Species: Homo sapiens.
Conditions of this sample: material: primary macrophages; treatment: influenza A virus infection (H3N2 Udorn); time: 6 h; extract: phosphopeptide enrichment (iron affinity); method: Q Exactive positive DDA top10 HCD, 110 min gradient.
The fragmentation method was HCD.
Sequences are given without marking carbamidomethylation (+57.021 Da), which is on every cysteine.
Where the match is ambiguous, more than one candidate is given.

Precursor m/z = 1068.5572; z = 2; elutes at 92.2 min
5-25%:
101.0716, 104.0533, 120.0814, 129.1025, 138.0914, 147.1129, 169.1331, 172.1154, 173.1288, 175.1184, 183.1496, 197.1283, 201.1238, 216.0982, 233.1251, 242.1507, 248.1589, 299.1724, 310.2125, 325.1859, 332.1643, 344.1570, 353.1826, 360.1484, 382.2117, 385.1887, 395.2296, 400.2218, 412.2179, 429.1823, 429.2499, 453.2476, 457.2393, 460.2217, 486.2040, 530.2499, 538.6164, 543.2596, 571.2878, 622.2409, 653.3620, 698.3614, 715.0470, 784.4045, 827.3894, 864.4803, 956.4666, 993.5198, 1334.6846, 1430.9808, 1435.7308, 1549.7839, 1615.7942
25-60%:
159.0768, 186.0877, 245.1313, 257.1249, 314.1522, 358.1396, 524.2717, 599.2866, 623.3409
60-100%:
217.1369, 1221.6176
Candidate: MISAGQLTLPMEAGLVEFTK [99%]
PTMs: none
Calculated mass: 2135.1006 Da
Bond coverage: 13 of 19
Residues whose order the peaks leave open: M1-I2, A4-G5, Q6-L7, P10-M11, A13-L15
Ions assigned:
  101.0716 Q immonium
  104.0533 M immonium
  120.0814 F immonium
  129.1025 y_1-H2O
  147.1129 y_1
  159.0768 int(SA)
  173.1288 int(IS-CO)
  186.0877 int(GQ)
  201.1238 int(IS)
  216.0982 int(SAG)
  217.1369 a_2
  242.1507 int(QL)
  245.1313 b_2
  248.1589 y_2
  257.1249 int(AGQ)
  299.1724 int(GQL)
  314.1522 b_3-H2O
  332.1643 b_3
  344.1570 int(SAGQ)
  358.1396 int(PME)
  385.1887 b_4-H2O
  395.2296 y_3
  400.2218 int(GQLT)
  429.1823 int(PMEA)
  460.2217 b_5
  486.2040 int(PMEAG)
  524.2717 y_4
  599.2866 int(PMEAGL)
  623.3409 y_5
  784.4045 b_8-H2O
  864.4803 y_8
  993.5198 y_9
  1221.6176 y_11
  1334.6846 y_12
  1435.7308 y_13